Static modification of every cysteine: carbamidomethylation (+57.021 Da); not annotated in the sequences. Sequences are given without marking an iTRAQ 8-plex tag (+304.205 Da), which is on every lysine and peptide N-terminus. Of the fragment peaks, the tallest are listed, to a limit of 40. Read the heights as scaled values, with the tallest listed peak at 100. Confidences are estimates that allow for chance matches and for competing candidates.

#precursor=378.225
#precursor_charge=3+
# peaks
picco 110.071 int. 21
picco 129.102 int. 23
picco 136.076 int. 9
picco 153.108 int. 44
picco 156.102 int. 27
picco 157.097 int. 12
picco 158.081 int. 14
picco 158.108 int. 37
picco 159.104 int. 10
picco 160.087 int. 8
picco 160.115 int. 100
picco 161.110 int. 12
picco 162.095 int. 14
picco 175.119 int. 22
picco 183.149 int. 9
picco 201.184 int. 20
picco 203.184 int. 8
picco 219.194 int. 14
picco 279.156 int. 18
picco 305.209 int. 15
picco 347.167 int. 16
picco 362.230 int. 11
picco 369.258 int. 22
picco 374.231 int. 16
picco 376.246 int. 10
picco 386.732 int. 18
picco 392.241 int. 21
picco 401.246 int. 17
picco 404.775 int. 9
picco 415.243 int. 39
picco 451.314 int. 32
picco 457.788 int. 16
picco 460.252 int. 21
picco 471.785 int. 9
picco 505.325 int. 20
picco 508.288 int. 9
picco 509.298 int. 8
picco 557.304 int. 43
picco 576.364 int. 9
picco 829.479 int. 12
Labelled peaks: 175.119 y1 +R, 347.167 y3 +GD, 460.252 y4 +L, 557.304 y5 +P, 279.156 y5++, 392.241 b1 +S, 505.325 b2 +L, 576.364 b3 +A
Call: SLAPLGDR - high, 99%
Calculated monoisotopic mass: 1131.6555 Da; Matched intensity: 21%; Bonds covered: 6 of 7; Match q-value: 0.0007; From protein: Uncharacterized protein (PTTT1_LOCUS29696, A0A8J9S7N3); Organism: Phaeodactylum tricornutum; Neutral mass: 1131.653 Da; Order not fixed by the main ion series: G6-D7

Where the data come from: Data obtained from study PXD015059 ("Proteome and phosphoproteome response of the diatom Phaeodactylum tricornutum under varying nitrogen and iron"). Sampled organism(s): Phaeodactylum tricornutum. Experimental condition: material: cells. The peptides come from proteins digested with trypsin. The mass spectrometer was LTQ Orbitrap Velos.